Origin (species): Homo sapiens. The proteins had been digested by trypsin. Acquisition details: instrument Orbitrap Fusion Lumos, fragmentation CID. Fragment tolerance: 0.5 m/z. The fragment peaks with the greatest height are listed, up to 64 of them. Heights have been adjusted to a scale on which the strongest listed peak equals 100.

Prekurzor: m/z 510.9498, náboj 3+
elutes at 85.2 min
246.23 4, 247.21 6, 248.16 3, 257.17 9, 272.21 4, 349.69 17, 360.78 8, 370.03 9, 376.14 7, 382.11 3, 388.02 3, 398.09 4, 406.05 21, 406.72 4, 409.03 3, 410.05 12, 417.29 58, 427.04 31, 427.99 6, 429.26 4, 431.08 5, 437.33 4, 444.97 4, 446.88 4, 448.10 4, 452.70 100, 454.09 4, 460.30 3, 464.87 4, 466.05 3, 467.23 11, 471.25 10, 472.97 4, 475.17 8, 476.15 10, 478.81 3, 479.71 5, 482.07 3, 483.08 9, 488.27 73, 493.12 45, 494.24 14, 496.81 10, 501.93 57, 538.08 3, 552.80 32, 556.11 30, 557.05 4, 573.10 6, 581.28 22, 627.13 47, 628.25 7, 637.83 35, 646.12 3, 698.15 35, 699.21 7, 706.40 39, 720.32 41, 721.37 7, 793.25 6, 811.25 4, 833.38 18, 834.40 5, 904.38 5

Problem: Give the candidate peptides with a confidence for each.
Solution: [TMT6plex]-TELFIAAEGIHT
ID confidence: 99%
Other contenders: none

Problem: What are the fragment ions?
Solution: 452.70 b6^2 | 488.27 b7^2 | 417.29 b5^2 | 627.13 y6 | 720.32 b4 | 706.40 b11^2 | 698.15 y7 | 637.83 b10^2 | 552.80 b8^2 | 427.04 y4 | 556.11 y5 | 581.28 b9^2 | 406.05 y8^2 | 833.38 b5 | 349.69 y7^2 | 410.05 y4-NH3 | 370.03 y3 | 257.17 y2 | 360.78 b4^2 | 628.25 y6 isotope | 699.21 y7 isotope | 721.37 b4 isotope | 573.10 b3 | 427.99 y4 isotope | 793.25 y8-H2O | 904.38 b6 | 834.40 b5 isotope | 811.25 y8 | 557.05 y5 isotope | 409.03 y4-H2O | 538.08 y5-H2O

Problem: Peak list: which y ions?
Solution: y2, y3, y4, y5, y6, y7 and y8.